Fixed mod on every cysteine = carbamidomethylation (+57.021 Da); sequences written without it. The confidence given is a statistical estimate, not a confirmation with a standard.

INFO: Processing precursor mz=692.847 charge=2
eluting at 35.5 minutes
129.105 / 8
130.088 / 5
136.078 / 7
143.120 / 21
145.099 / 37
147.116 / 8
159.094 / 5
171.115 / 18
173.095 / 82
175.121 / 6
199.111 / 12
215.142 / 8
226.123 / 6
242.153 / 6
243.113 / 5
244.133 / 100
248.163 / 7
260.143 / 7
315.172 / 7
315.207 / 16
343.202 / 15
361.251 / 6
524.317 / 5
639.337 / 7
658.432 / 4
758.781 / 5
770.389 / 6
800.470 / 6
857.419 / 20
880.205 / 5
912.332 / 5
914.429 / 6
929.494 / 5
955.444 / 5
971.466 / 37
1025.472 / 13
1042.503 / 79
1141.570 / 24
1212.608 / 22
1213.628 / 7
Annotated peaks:
147.116 → y(1) +K
248.163 → y(2) +T
361.251 → y(3) +L
524.317 → y(4) +Y
639.337 → y(5) +N[+0.9840]
770.389 → y(6) +M
857.419 → y(7) +S
971.466 → y(8) +N
1042.503 → y(9) +A
1141.570 → y(10) +V
1212.608 → y(11) +A
173.095 → b(2) +TA
244.133 → b(3) +A
343.202 → b(4) +V
129.105 → y(1)-H2O
130.088 → y(1)-NH3
1025.472 → y(9)-NH3
226.123 → b(3)-H2O
145.099 → a(2)
315.207 → a(4)
143.120 → int(AV-CO)
171.115 → int(AV)
215.142 → int(LT)
242.153 → int(AAV)
136.078 → Y immonium
Candidate peptides:
#1 TAAVANSMN[+0.9840]YLTK (0.99)
PTMs: deamidation on N9
Calculated mass: 1383.6704 Da
Explained intensity: 86%
Source protein: UDP-glucose:glycoprotein glucosyltransferase 1 (UGGT1, Q9NYU2)
Protein positions: 732-744
Observed mass: 1383.679 Da

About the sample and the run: Taxon: Homo sapiens. For digestion, trypsin was used. Which fragmentation method? HCD.